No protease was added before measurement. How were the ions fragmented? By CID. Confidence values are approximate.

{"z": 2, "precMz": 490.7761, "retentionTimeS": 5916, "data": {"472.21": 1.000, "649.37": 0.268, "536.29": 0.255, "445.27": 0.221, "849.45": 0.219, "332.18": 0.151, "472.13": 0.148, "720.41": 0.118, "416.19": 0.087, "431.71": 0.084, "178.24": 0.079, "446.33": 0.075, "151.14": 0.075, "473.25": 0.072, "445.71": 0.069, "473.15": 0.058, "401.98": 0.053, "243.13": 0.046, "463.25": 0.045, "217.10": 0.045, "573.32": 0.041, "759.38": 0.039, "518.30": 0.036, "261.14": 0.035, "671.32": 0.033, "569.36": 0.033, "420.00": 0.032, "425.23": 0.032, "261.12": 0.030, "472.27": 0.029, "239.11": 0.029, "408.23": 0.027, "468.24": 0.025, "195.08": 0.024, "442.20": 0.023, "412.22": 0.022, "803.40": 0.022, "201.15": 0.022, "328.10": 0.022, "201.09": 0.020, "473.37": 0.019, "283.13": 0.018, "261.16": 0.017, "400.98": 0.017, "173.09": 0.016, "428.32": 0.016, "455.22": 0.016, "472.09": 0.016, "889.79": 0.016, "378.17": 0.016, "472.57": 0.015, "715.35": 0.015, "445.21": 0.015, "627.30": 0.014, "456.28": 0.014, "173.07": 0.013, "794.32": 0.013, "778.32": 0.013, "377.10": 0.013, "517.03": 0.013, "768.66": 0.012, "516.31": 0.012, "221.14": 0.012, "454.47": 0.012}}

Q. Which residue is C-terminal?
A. Leucine or isoleucine (L/I).

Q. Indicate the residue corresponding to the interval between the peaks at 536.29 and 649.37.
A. The peaks are 113.08 apart, matching leucine or isoleucine (L/I) with residue mass 113.08.

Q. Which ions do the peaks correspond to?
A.
243.13: y2-H2O
261.14: y2
261.16: b2
332.18: y3
408.23: b3
445.27: y4
516.31: y5
536.29: b5
573.32: y6
649.37: b6
720.41: b7
849.45: b8

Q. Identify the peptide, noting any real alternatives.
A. FLFGALAEL
Conf.: 99%

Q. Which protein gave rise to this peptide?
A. MORC family CW-type zinc finger protein 1 (MORC1, Q86VD1), residues 27 to 35 (shared; other genes: 1).

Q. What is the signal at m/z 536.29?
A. That peak, m/z 536.29, is b5: the first 5 residues (FLFGA), charge 1+.